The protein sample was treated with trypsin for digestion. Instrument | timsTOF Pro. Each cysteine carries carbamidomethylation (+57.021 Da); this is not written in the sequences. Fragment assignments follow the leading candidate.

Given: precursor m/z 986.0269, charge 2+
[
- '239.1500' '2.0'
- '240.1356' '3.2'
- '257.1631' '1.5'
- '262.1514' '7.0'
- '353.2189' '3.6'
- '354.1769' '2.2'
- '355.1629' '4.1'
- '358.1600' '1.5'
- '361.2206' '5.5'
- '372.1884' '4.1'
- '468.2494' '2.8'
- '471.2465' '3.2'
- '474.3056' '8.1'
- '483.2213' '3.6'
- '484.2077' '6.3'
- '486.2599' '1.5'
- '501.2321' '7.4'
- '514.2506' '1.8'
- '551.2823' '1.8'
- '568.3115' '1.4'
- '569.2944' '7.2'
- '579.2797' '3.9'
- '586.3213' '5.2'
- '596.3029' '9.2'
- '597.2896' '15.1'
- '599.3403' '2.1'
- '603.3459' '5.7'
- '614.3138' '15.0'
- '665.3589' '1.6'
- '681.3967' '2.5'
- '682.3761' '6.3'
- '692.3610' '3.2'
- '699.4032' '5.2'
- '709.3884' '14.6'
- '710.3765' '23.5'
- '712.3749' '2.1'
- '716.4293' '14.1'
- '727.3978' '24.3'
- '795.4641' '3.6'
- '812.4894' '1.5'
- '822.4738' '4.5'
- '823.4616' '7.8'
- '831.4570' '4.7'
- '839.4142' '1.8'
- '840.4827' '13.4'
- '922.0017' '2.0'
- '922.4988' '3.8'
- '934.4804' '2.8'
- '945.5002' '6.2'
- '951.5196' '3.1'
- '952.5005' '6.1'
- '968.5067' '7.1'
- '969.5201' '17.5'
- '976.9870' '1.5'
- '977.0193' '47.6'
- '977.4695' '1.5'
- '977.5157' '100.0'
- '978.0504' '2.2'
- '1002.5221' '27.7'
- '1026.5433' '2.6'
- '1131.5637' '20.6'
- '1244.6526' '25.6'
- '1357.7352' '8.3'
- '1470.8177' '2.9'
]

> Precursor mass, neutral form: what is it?
A neutral mass of 1970.039 Da follows from (m/z − 1.00728) × 2.

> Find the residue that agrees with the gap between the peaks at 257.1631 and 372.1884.
A gap of 115.0253 fits aspartate (D), residue mass 115.0269.

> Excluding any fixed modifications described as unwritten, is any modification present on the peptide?
Modifications to report: none.

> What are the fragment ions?
- y2 +SR, 262.1514
- y3 +V, 361.2206
- y4 +L, 474.3056
- y5 +E, 603.3459
- y6 +I, 716.4293
- y7 +D, 831.4570
- y8 +N, 945.5002
- y9 +G, 1002.5221
- y10 +E, 1131.5637
- y11 +L, 1244.6526
- y12 +I, 1357.7352
- y13 +L, 1470.8177
- y16^2+ +KDE, 922.0017
- b2 +QK, 257.1631
- b3 +D, 372.1884
- b4 +E, 501.2321
- b5 +L, 614.3138
- b6 +I, 727.3978
- b7 +L, 840.4827
- b8 +E, 969.5201
- b9 +G, 1026.5433
- y5-NH3, 586.3213
- y6-NH3, 699.4032
- b2-H2O, 239.1500
- b2-NH3, 240.1356
- b3-H2O, 354.1769
- b3-NH3, 355.1629
- b4-H2O, 483.2213
- b4-NH3, 484.2077
- b5-H2O, 596.3029
- b5-NH3, 597.2896
- b6-H2O, 709.3884
- b6-NH3, 710.3765
- b7-H2O, 822.4738
- b7-NH3, 823.4616
- b8-H2O, 951.5196
- b8-NH3, 952.5005
- a7, 812.4894
- parent-H2O^2+, 977.0193
- parent-NH3^2+, 977.5157
- internal-DEL, 358.1600
- internal-DELI, 471.2465
- internal-KDEL, 486.2599
- y16^2+ isotope, 922.4988

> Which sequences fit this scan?
QKDELILEGNDIELVSR [high]

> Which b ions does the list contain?
b2, b3, b4, b5, b6, b7, b8 and b9.

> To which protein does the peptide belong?
Large ribosomal subunit protein uL6 (EDS130_LOCUS23636, A0A814TMC2, Adineta ricciae), residues 138 to 154; number of other genes with the same peptide: 2.